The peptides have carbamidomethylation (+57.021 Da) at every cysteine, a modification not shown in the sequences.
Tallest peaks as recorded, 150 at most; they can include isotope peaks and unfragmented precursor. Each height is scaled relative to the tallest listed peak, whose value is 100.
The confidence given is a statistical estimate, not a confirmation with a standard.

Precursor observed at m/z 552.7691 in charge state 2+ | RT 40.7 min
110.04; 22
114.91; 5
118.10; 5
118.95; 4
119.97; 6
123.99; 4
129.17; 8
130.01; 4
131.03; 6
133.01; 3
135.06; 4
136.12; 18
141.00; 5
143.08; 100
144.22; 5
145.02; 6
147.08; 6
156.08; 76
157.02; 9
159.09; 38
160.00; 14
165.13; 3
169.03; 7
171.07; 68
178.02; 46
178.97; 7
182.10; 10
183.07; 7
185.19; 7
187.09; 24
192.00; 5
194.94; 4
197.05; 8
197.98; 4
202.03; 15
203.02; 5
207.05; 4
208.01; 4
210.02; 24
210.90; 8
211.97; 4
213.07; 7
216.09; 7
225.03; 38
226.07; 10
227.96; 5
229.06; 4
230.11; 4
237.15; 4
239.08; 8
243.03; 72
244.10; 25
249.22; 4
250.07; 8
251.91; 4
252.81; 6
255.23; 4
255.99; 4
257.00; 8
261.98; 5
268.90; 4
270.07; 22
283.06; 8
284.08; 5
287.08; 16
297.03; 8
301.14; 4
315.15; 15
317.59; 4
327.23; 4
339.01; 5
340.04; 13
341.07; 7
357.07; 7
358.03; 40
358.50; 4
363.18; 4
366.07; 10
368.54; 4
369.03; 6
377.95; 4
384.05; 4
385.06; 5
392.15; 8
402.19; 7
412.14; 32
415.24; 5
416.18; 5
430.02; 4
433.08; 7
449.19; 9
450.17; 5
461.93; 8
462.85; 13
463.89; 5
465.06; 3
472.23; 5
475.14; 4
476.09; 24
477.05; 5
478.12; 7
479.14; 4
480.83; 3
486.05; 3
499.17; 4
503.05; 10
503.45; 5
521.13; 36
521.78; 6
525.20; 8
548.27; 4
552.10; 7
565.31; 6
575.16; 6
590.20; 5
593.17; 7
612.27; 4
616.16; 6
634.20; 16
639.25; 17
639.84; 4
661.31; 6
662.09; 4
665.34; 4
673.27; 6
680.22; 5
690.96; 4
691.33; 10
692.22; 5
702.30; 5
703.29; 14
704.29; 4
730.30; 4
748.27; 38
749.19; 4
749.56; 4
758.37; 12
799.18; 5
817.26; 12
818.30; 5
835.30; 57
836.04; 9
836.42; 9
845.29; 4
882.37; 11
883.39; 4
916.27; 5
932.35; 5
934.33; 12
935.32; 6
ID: GLVSGGLYDSH (very high, 99%)
Mods: none; Chemical formula: C48H73N13O17; Theoretical neutral mass: 1103.5247 Da; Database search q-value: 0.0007; Precursor neutral mass: 1103.524 Da; Specificity: one end was not made by the enzyme
Explained peaks:
- 110.04: H immonium
- 136.12: Y immonium
- 143.08: a2
- 156.08: y1
- 171.07: b2
- 225.03: y2-H2O
- 243.03: y2
- 270.07: b3
- 340.04: y3-H2O
- 357.07: b4
- 358.03: y3
- 521.13: y4
- 634.20: y5
- 673.27: y6-H2O
- 691.33: y6
- 692.22: y6 13C
- 748.27: y7
- 749.19: y7 13C
- 817.26: y8-H2O
- 818.30: y8-H2O 13C
- 835.30: y8
- 934.33: y9
- 935.32: y9 13C

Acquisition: For digestion, trypsin was used. Frag. method: HCD. The fragment scans are low resolution (about ±0.5 m/z).